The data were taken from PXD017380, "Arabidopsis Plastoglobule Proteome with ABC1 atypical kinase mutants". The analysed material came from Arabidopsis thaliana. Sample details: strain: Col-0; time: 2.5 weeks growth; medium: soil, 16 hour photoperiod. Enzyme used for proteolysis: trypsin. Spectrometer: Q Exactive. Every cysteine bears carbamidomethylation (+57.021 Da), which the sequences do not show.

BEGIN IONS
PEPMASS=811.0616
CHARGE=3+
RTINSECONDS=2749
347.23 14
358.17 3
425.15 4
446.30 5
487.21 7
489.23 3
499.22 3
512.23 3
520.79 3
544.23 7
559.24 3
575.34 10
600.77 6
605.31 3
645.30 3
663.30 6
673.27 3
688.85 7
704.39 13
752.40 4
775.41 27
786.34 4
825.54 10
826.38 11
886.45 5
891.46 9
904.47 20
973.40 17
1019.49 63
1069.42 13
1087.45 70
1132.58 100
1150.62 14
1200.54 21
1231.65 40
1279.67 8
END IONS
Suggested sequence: ITGFDEYM(ox)NLVLDEAEEVSIK (firm, 99%)
Modifications: oxidation on M8
Chemical formula: C107H167N23O39S
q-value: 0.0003
Precursor neutral mass: 2430.163 Da
Order not shown by the fragments: I1-E6, Y7-M8, E14-A15, V18-K21
Peaks accounted for: internal YM(ox)N (425.15), y4+ (446.30), y5+ (575.34), b6+ (663.30), y6+ (704.39), y8-H2O+ (886.45), y8+ (904.47), b8+ (973.40), y9+ (1019.49), b9+ (1087.45), y10+ (1132.58), b10+ (1200.54), y11+ (1231.65)